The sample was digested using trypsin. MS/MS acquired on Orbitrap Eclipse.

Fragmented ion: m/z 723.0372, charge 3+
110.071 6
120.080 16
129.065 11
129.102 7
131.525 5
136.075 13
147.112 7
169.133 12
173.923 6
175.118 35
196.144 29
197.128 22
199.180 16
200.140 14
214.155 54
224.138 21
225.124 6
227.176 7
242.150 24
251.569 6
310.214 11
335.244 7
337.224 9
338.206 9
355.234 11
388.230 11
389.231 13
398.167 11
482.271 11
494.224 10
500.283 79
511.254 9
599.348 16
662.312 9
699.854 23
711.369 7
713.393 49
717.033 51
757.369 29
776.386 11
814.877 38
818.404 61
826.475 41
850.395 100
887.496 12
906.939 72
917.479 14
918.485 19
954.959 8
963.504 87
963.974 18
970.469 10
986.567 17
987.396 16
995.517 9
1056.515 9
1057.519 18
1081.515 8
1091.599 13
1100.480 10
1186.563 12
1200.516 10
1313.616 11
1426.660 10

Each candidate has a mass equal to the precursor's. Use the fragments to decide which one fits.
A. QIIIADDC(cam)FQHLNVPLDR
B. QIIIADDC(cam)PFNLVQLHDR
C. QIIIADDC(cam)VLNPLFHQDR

A. Tally of matched b and y ions: 14 for A, 8 for B and 8 for C.

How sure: confident, 99%
Interpreted peaks:
175.118 → y1
500.283 → y4
599.348 → y5
713.393 → y6
826.475 → y7
482.271 → y8 2+
1091.599 → y9
699.854 → y11 2+
757.369 → y12 2+
814.877 → y13 2+
850.395 → y14 2+
906.939 → y15 2+
242.150 → b2
355.234 → b3
954.959 → y16-NH3 2+
224.138 → b2-H2O
225.124 → b2-NH3
337.224 → b3-H2O
338.206 → b3-NH3
1186.563 → b10-H2O
662.312 → b11-H2O 2+
214.155 → a2
717.033 → prec-H2O 3+
169.133 → int VP-CO
197.128 → int VP
199.180 → int II-CO
227.176 → int II
310.214 → int VPL
110.071 → immonium H
120.080 → immonium F